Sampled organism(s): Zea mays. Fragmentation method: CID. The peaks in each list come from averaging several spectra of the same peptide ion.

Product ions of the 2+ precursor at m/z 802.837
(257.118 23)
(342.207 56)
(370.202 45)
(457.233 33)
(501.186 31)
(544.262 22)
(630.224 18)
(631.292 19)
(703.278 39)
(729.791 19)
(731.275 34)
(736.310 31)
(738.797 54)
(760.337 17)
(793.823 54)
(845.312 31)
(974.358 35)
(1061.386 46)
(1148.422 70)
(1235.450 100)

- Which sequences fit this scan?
  1) GAAGLSSSENTEHTED (near certain, 99%)

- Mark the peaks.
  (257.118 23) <b4>
(342.207 56) <a5>
(370.202 45) <b5>
(457.233 33) <b6>
(501.186 31) <y4>
(544.262 22) <b7>
(630.224 18) <y5>
(631.292 19) <b8>
(703.278 39) <y13 2+>
(729.791 19) <y14-H2O 2+>
(731.275 34) <y6>
(736.310 31) <b15 2+>
(738.797 54) <y14 2+>
(760.337 17) <b9>
(793.823 54) <precursor-H2O 2+>
(845.312 31) <y7>
(974.358 35) <y8>
(1061.386 46) <y9>
(1148.422 70) <y10>
(1235.450 100) <y11>